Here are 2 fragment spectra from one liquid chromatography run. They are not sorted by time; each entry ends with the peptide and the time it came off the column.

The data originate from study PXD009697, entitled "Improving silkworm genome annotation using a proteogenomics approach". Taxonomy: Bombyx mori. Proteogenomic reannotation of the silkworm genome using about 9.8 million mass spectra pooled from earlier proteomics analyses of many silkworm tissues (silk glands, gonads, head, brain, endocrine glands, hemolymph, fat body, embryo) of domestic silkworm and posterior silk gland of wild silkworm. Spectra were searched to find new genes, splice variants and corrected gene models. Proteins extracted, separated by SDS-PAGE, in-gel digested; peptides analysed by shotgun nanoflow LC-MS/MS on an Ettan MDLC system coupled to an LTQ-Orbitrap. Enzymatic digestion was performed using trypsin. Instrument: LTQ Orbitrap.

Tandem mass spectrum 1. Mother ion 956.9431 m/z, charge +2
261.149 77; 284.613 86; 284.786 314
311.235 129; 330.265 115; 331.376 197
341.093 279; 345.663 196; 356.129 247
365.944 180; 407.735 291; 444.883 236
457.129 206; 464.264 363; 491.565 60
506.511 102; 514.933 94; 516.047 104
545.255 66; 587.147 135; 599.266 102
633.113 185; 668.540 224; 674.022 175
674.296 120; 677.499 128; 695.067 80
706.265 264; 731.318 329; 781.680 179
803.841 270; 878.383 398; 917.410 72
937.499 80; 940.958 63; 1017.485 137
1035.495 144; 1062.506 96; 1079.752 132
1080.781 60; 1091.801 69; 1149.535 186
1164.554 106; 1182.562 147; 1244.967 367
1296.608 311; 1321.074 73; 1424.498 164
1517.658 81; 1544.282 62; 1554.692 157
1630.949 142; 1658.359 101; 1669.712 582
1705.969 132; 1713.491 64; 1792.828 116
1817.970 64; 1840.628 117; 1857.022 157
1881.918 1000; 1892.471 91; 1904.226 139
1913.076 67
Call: SDEATIFSLAFGEDADPK, high
Fragment ions: 545.255: y5, 599.266: b6-H2O, 674.296: y6, 731.318: y7, 878.383: y8, 1017.485: b10-H2O, 1035.495: b10, 1062.506: y10, 1149.535: y11, 1164.554: b11-H2O, 1182.562: b11, 1296.608: y12, 1554.692: b15, 1669.712: b16
RT: 48.8 min

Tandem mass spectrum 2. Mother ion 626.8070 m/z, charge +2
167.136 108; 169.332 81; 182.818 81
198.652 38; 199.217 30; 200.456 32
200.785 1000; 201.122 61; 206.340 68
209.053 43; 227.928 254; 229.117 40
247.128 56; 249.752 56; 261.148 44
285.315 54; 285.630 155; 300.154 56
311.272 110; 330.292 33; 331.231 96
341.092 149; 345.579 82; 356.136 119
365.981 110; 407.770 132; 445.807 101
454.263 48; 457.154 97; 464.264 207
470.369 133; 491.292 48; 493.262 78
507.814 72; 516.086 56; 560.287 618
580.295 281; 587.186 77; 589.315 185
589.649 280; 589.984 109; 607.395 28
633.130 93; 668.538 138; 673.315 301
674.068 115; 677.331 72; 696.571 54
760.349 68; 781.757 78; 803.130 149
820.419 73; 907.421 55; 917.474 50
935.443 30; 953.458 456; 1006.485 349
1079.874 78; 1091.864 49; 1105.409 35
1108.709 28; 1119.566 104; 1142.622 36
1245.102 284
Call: DLAPFESFVLD, high
Fragment ions: 201.122: a2, 229.117: b2, 247.128: y2, 300.154: b3, 493.262: y4, 580.295: y5, 673.315: b6, 760.349: b7, 907.421: b8, 935.443: y8-H2O, 953.458: y8, 1006.485: b9, 1119.566: b10
RT: 59.2 min